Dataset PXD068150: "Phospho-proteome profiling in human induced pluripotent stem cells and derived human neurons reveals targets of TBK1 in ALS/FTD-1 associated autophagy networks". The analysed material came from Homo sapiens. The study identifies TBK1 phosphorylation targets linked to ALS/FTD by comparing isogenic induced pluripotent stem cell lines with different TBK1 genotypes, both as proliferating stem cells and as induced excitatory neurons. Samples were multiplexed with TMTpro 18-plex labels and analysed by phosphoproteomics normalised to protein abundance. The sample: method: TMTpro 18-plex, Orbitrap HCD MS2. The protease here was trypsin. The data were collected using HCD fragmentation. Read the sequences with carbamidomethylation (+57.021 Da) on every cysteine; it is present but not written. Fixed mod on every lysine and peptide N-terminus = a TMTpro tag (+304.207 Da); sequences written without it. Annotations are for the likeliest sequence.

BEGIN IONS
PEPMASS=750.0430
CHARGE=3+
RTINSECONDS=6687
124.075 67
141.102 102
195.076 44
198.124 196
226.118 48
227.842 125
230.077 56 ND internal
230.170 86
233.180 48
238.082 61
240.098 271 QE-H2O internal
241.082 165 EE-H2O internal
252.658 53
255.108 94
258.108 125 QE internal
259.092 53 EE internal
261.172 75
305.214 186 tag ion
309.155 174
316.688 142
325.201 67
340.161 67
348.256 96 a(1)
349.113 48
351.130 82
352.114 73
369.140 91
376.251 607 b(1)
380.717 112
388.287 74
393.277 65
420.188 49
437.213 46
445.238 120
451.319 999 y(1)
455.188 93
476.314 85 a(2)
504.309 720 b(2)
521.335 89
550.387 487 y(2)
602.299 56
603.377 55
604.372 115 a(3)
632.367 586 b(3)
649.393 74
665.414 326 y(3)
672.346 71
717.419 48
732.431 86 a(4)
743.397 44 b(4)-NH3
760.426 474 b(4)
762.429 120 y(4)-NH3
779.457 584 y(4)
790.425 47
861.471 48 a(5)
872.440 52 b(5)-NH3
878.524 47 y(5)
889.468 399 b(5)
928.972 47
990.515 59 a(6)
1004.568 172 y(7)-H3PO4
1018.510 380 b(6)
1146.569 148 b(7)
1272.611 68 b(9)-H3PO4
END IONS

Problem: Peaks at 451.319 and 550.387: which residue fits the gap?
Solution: gap=99.068; residue=valine (V); residue mass=99.068

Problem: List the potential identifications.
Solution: AQQQEEQGS(ph)VNDVK - 99%

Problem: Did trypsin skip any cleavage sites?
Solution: None were missed.